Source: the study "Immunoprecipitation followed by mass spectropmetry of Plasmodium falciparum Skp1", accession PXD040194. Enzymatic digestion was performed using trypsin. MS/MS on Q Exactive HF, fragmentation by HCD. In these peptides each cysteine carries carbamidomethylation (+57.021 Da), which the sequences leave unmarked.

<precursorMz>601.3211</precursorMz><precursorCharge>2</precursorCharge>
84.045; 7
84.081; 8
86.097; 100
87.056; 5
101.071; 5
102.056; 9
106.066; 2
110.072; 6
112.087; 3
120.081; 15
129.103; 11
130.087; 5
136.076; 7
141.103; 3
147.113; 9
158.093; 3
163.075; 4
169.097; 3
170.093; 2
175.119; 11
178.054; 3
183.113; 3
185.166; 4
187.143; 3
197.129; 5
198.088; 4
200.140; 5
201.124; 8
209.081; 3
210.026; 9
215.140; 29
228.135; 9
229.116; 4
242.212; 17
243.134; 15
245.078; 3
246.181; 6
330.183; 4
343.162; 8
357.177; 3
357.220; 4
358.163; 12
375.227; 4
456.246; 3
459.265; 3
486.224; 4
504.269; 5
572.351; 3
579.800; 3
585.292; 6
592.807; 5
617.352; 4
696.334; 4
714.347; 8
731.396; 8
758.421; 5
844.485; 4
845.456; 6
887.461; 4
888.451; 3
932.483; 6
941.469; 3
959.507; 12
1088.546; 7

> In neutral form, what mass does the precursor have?
By the relation M = (m/z − 1.00728) × 2, M is 1200.628 Da.

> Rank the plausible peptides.
IEDINLEEVK [0.99]

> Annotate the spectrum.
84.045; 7 [imm E-H2O]
84.081; 8 [imm K-NH3]
86.097; 100 [imm L/I]
87.056; 5 [imm N]
101.071; 5 [?]
102.056; 9 [imm E]
106.066; 2 [?]
110.072; 6 [?]
112.087; 3 [?]
120.081; 15 [?]
129.103; 11 [y(1)-H2O+]
130.087; 5 [y(1)-NH3+]
136.076; 7 [?]
141.103; 3 [?]
147.113; 9 [y(1)+]
158.093; 3 [?]
163.075; 4 [?]
169.097; 3 [?]
170.093; 2 [?]
175.119; 11 [?]
178.054; 3 [?]
183.113; 3 [?]
185.166; 4 [?]
187.143; 3 [?]
197.129; 5 [?]
198.088; 4 [?]
200.140; 5 [int(IN-CO)]
201.124; 8 [?]
209.081; 3 [?]
210.026; 9 [?]
215.140; 29 [a(2)+]
228.135; 9 [int(IN)]
229.116; 4 [?]
242.212; 17 [?]
243.134; 15 [b(2)+]
245.078; 3 [int(ED)]
246.181; 6 [y(2)+]
330.183; 4 [?]
343.162; 8 [int(DIN)]
357.177; 3 [int(NLE)]
357.220; 4 [y(3)-H2O+]
358.163; 12 [b(3)+]
375.227; 4 [y(3)+]
456.246; 3 [int(DINL)]
459.265; 3 [?]
486.224; 4 [int(NLEE)]
504.269; 5 [y(4)+]
572.351; 3 [?]
579.800; 3 [?]
585.292; 6 [b(5)+]
592.807; 5 [precursor-NH3++]
617.352; 4 [y(5)+]
696.334; 4 [?]
714.347; 8 [?]
731.396; 8 [y(6)+]
758.421; 5 [?]
844.485; 4 [y(7)+]
845.456; 6 [?]
887.461; 4 [?]
888.451; 3 [?]
932.483; 6 [?]
941.469; 3 [?]
959.507; 12 [y(8)+]
1088.546; 7 [y(9)+]

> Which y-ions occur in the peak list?
y1, y2, y3, y4, y5, y6, y7, y8 and y9.